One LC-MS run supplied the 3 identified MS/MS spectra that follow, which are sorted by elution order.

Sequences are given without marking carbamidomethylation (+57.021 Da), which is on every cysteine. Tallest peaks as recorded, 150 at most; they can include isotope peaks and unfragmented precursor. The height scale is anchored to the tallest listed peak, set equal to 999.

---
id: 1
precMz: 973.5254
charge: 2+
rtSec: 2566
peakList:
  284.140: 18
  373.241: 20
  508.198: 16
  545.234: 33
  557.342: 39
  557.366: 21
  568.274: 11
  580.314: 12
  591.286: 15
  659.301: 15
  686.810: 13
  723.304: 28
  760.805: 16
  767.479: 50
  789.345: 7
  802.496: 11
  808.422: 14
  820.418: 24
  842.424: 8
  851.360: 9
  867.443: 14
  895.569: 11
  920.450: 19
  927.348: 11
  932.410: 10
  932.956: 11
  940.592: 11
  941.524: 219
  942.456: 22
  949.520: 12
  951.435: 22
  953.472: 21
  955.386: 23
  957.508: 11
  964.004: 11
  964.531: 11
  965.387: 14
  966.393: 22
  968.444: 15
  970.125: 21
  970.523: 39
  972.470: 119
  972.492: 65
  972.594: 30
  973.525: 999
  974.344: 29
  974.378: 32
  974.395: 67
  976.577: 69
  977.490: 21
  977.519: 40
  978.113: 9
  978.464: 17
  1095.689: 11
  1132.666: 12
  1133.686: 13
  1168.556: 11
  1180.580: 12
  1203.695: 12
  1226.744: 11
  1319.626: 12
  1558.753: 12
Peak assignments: [(973.525, "prec 2+"), (941.524, "prec-CH4SO 2+"), (767.479, "y7"), (557.342, "y5"), (723.304, "b6"), (895.569, "y8"), (1095.689, "y10"), (964.531, "prec-H2O 2+"), (851.360, "b7")]
Match: M[Oxidation]M[Oxidation]LTVDQSLKPISVPVR [good, 90%]
Theoretical neutral mass: 1945.0377 Da; Bonds covered: 5 of 16; Order not shown by the fragments: M1-D6, S8-L9, P11-I12, S13-R17

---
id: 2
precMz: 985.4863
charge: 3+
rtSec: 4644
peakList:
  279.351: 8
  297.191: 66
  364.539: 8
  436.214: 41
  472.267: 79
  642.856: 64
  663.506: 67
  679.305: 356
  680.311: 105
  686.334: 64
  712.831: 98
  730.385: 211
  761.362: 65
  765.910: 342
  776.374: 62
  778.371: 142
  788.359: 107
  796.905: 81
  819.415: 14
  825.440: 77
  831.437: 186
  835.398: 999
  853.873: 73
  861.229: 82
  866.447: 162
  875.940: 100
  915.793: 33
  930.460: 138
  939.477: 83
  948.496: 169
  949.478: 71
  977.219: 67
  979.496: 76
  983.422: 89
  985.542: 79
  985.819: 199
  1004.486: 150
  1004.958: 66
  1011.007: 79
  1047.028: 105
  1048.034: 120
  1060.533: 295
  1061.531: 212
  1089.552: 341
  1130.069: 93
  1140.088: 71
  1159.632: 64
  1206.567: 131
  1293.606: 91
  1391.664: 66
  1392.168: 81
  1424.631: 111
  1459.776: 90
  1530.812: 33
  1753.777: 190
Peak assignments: [(835.398, "y7"), (679.305, "y5"), (765.910, "b16 2+"), (1060.533, "b21 2+"), (730.385, "b15 2+"), (831.437, "b17 2+"), (948.496, "y8"), (866.447, "b18-NH3 2+"), (778.371, "y6"), (930.460, "y8-H2O"), (1206.567, "y10"), (1424.631, "y12"), (680.311, "y5 13C"), (712.831, "y12 2+"), (1130.069, "b23-NH3 2+"), (1293.606, "y11"), (1459.776, "b15"), (939.477, "b19 2+"), (979.496, "prec-H2O 3+"), (761.362, "y6-NH3"), (776.374, "b8"), (1530.812, "b16")]
Match: GDIHQGPAVLGLAMVAMSEELGVDM[Oxidation]EIR [good, 90%]
Theoretical neutral mass: 2953.4348 Da; Bonds covered: 10 of 27; Source protein: 26S proteasome non-ATPase regulatory subunit 2 homolog A (RPN1A, Q9SIV2); Order not shown by the fragments: G1-A8, V9-V15, D24-R28

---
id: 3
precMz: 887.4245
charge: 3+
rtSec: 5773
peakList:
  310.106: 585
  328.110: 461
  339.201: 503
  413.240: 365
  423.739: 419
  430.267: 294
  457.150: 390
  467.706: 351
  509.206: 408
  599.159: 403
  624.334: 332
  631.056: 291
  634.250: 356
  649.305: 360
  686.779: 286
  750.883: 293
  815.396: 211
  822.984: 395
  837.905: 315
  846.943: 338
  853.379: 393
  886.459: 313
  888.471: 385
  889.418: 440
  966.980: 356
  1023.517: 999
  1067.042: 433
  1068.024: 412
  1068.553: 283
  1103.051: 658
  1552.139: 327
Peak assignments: [(1023.517, "y17 2+"), (310.106, "b3-H2O"), (328.110, "b3"), (1067.042, "y18 2+"), (457.150, "b4"), (649.305, "y5"), (966.980, "y16 2+")]
Match: [Gln->pyro-Glu]-QSEEASIDDLMELVQQIVAFHM[Oxidation]K [good, 85%]
Theoretical neutral mass: 2659.2510 Da; Bonds covered: 6 of 22; Source protein: 26S proteasome non-ATPase regulatory subunit 2 homolog A (RPN1A, Q9SIV2); Order not shown by the fragments: Q1-E3, D8-V18, A19-K23

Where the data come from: The sample originates from Arabidopsis thaliana. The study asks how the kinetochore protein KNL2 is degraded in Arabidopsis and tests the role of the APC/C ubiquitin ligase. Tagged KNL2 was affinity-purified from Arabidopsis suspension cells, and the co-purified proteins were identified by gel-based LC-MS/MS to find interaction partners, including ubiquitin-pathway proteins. Conditions of this sample: extract: IgG bead affinity purification, in-gel tryptic digest. The sample was digested using trypsin. Instrument | maXis.